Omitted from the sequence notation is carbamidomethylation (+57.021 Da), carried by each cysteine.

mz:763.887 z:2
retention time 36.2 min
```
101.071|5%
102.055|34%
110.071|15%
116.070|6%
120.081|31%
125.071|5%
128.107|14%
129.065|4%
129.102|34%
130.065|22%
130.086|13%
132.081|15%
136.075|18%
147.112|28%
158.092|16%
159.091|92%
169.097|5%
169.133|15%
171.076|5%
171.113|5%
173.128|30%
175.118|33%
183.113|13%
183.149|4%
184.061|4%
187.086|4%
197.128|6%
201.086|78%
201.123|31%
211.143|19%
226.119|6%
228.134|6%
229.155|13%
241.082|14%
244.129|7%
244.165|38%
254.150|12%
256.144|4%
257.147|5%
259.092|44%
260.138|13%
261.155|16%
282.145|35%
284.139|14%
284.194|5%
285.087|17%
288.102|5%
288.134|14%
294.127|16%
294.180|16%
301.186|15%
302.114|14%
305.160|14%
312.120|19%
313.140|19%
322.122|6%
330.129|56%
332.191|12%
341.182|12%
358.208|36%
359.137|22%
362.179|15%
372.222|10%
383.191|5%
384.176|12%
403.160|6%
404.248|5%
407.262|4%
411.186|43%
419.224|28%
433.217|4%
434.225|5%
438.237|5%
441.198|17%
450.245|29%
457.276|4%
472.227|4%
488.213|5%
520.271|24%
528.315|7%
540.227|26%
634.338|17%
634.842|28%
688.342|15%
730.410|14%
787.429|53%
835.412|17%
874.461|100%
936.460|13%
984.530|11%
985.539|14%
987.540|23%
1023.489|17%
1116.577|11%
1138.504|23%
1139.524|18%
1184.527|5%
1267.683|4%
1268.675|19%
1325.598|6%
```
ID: (pyro)-QVAEEISGPLTSANK, confident, 99%
Mods: cyclisation to pyroglutamate on the N-terminus; Chemical formula: C65H107N17O25; Calculated monoisotopic mass: 1525.7624 Da; Matched intensity: 34%; Bonds covered: 11 of 14; Source protein: Flotillin-1 (FLOT1, O75955); Position in protein: 363-377; Stretches of unproven order: Q1-A3, P9-L10
Assignments:
874.461 y9
330.129 int. AEE
787.429 y8
411.186 b4
282.145 b3
129.102 y1-H2O
102.055 immonium E
419.224 y4
147.112 y1
540.227 b5
520.271 y5
987.540 y10
312.120 int. AEE-H2O
261.155 y2
730.410 y7
183.113 a2
130.086 y1-NH3
332.191 y3
254.150 a3
1116.577 y11
244.129 y2-NH3
383.191 a4
101.071 immonium Q

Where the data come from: The sample was obtained from Homo sapiens. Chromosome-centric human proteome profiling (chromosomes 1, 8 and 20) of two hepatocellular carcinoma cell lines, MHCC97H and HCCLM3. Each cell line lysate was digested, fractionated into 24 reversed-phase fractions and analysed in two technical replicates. Experimental condition: run type: fraction series; strain: MHCC97H; material: cells; health: hepatocellular carcinoma; method: Q Exactive, data-dependent LC-MS/MS. The experiment used HCD for fragmentation.